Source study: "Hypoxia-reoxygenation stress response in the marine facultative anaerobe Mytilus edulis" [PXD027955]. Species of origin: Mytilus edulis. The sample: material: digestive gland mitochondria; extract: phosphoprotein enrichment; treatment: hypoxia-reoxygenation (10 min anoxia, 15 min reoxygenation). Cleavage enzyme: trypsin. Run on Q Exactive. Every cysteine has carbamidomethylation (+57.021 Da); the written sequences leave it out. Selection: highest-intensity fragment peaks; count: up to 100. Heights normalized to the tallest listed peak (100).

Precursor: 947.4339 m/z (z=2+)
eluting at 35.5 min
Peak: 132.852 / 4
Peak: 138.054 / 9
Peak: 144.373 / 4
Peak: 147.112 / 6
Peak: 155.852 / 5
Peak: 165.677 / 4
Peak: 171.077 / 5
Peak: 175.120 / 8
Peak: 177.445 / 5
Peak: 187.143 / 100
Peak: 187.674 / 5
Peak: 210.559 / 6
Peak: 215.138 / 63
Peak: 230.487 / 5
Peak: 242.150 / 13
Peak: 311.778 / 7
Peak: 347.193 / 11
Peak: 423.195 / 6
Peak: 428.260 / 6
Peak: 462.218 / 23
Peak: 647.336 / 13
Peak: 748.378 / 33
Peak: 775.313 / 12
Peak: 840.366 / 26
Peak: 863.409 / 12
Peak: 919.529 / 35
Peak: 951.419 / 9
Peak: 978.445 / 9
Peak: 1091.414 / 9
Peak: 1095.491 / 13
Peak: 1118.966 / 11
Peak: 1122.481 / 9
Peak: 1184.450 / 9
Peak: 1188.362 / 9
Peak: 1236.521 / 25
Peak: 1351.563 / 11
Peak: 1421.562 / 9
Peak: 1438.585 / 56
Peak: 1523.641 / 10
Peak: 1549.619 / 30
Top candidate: TILQSDNGSDDTGKDAEK - 99%
Mods: none
Molecular formula: C75H124N22O35
Error: -3.5 ppm
Share of listed intensity explained: 72%
Assignments: y1 = 147.11, a2 = 187.14, b2 = 215.14, internal LQ = 242.15, y3 = 347.19, y4 = 462.22, y6 = 647.34, y7 = 748.38, y15-NH3²⁺ = 775.31, y16²⁺ = 840.37, y8 = 863.41, y9 = 978.45, y11 = 1122.48, y12 = 1236.52, y13 = 1351.56, y14-NH3 = 1421.56, y14 = 1438.59, y15-NH3 = 1549.62